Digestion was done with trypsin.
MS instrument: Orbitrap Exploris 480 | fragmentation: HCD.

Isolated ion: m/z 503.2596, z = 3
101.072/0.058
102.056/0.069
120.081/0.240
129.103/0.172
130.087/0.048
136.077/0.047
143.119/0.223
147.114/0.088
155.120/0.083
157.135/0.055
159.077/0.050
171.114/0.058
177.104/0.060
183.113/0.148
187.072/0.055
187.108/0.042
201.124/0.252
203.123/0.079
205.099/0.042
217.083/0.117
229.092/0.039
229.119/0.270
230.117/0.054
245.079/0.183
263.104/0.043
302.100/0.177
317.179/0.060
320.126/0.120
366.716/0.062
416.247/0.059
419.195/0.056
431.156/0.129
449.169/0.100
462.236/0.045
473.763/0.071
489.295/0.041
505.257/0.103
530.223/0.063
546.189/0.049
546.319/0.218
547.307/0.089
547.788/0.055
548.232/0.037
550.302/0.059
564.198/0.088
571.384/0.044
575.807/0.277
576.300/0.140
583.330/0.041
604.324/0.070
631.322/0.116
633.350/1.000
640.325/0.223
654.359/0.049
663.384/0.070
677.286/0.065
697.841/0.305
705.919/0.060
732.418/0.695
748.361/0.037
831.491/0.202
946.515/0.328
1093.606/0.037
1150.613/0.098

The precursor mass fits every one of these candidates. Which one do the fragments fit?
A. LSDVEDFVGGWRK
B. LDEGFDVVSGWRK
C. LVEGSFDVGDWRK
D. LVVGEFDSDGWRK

Option B, LDEGFDVVSGWRK. b and y ion matches: 5 for A, 17 for B, 5 for C and 5 for D.

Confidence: 0.99
Assignments:
- y1, 147.114
- y3, 489.295
- y4, 546.319
- y5, 633.350
- y5++, 317.179
- y6, 732.418
- y6++, 366.716
- y7, 831.491
- y7++, 416.247
- y8, 946.515
- y8++, 473.763
- y10, 1150.613
- y10++, 575.807
- y11++, 640.325
- y12++, 697.841
- b2, 229.119
- b6, 677.286
- y1-H2O, 129.103
- y1-NH3, 130.087
- y11-H2O++, 631.322
- a2, 201.124
- int EG-CO, 159.077
- int GF-CO, 177.104
- int EG, 187.072
- int VS, 187.108
- int GF, 205.099
- int DE-CO, 217.083
- int DE, 245.079
- int FD, 263.104
- int DEG, 302.100
- int GFD, 320.126
- int GFDV, 419.195
- int DEGF, 449.169
- immonium E, 102.056
- immonium F, 120.081